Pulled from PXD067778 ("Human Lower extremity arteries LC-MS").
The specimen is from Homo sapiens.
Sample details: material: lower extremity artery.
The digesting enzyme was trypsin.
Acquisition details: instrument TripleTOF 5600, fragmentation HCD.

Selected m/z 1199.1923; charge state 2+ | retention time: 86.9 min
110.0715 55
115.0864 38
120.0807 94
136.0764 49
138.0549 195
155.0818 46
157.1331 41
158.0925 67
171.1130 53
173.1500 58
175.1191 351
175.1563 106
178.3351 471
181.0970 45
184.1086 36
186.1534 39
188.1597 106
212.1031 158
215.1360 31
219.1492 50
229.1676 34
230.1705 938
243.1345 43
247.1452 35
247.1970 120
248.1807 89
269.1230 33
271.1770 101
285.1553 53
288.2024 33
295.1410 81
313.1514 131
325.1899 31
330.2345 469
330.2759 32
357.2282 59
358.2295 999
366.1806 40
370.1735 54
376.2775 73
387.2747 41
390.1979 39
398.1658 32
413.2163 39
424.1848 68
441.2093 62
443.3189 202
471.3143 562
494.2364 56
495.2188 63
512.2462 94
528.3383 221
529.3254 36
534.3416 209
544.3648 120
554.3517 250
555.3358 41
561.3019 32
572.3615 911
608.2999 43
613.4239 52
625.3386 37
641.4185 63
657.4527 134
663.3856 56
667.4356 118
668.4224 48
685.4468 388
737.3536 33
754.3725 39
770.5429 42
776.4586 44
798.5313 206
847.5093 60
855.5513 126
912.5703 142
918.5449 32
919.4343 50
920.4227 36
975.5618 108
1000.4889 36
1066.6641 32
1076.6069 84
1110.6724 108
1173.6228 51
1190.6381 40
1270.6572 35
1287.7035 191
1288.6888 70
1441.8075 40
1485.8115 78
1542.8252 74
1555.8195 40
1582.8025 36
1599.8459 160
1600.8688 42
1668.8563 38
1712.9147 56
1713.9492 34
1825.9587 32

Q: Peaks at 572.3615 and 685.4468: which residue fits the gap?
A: It works out to 113.0853, which fits leucine or isoleucine (L/I) (residue mass 113.0841).

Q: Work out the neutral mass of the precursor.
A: It is 2396.370 Da, since (m/z − 1.00728) × 2 gives that value.

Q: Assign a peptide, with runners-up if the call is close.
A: [+229.1629]-QLTLLGGPTPNTGAALEFVLR, 0.99

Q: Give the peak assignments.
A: 358.2295 b1; 230.1705 tag ion; 572.3615 b3; 471.3143 b2; 330.2345 a1; 685.4468 b4; 175.1191 y1; 554.3517 b3-H2O; 534.3416 y4; 798.5313 b5; 443.3189 a2; 1287.7035 y12; 1599.8459 y16; 212.1031 internal PN; 912.5703 b7; 657.4527 a4; 313.1514 internal TPN; 855.5513 b6; 544.3648 a3; 667.4356 b4-H2O; 1110.6724 b9; 975.5618 y9; 271.1770 y2-NH3; 512.2462 internal PNTGAA; 120.0807 imm(F); 1076.6069 y10; 295.1410 internal TPN-H2O; 1485.8115 y14; 1542.8252 y15; 158.0925 y1-NH3; 441.2093 internal PNTGA; 847.5093 y7; 663.3856 y5; 1712.9147 y17; 370.1735 internal PNTG; 171.1130 internal LG; 1173.6228 y11-NH3; 219.1492 internal FV-CO; 668.4224 b4-NH3; 155.0818 internal GP; 776.4586 y6; 243.1345 internal LE; 555.3358 b3-NH3; 387.2747 y3; 1190.6381 y11; 184.1086 internal PN-CO; 1582.8025 y16-NH3; 247.1452 internal FV; 288.2024 y2; 918.5449 y8; 325.1899 internal LGGP